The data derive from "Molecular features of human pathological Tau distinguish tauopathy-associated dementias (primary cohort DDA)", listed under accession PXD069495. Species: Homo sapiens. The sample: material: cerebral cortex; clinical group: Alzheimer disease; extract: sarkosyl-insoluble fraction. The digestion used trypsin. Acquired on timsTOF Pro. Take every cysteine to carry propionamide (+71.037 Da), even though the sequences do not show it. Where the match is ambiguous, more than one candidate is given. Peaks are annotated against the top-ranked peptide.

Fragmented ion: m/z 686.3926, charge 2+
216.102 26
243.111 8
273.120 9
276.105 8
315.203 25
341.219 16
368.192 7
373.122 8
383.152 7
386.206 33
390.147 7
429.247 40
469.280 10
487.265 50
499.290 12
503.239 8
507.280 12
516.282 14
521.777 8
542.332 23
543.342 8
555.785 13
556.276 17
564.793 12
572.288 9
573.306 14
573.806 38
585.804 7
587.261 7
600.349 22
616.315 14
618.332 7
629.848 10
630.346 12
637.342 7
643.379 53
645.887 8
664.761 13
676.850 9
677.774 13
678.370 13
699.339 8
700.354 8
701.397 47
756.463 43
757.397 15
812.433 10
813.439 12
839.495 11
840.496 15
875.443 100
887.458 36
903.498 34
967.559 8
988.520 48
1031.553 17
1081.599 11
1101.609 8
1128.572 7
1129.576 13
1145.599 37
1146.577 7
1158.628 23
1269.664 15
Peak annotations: y_6 (643.379) | y_7 (756.463) | y_4 (429.247) | y_10 (1145.599) | y_8 (903.498) | y_3 (315.203) | y_5 (542.332) | y_9 (1031.553) | b_3 (341.219) | b_5 (616.315) | y_9^2+ (516.282) | y_10^2+ (573.306) | y_9-H2O^2+ (507.280) | y_11^2+ isotope (630.346) | y_10-NH3^2+ (564.793) | y_10-CH4SO (1081.599) | y_8-CH4SO (839.495) | b_7-H2O (812.433) | b_4 (469.280) | y_11^2+ (629.848) | y_9-CH4SO (967.559) | y_10-NH3 (1128.572) | NQM[Oxidation] internal (390.147)
Peptide: LINQM[Oxidation]LTINPAK
Match probability: 99%
Not ruled out: none in contention
Elemental formula: C60H106N16O18S; Bond coverage: 9 of 11; Termini: one end was not made by the enzyme; Residues the ladder does not order: P10-K12